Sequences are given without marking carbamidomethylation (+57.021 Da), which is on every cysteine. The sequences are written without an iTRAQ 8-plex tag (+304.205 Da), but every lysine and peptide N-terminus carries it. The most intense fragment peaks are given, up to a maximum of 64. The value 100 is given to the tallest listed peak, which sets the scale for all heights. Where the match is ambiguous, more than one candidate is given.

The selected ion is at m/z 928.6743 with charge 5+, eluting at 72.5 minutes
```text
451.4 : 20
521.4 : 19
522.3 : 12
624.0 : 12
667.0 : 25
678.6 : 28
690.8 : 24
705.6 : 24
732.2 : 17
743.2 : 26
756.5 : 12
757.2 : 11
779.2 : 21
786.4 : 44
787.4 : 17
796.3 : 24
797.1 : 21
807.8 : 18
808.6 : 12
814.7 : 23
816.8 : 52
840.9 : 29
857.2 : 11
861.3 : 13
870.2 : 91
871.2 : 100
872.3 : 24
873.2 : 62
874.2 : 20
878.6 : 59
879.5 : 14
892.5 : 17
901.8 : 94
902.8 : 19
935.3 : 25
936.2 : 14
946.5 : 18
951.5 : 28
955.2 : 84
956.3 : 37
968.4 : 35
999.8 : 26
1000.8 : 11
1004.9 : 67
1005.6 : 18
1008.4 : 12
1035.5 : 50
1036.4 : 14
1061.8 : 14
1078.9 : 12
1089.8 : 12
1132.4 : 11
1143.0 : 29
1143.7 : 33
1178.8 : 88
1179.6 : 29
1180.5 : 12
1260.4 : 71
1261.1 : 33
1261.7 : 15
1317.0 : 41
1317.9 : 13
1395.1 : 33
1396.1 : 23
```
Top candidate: TDLRFQSSAVM(+15.99)ALQEASEAYLVGLFEDTNLCAIH(+15.99)AK
Conf.: 0.70
Measured neutral mass: 4638.335 Da
Explained peaks: 451.4 = y1 | 1132.4 = y7 | 624.0 = y8^2 | 870.2 = y12^2 | 955.2 = y14^2 | 521.4 = b2 | 705.6 = b10^2 | 779.2 = b11^2 | 814.7 = b12^2 | 871.2 = b13^2 | 935.3 = b14^2 | 999.8 = b15^2 | 1035.5 = b16^2 | 1078.9 = b17^2 | 1178.8 = b19^2 | 1260.4 = b20^2 | 1317.0 = b21^2 | 1395.1 = b23^2 | 1004.9 = y24^3 or y15^2 | 1143.0 = b18^2 or y17^2

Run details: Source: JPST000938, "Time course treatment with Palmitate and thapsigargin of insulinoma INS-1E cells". Organism of origin: Rattus rattus. Peptides were generated by digestion with trypsin. MS instrument: LTQ Orbitrap Velos | fragmentation: CID. MS2 resolution: low (0.5 m/z tolerance).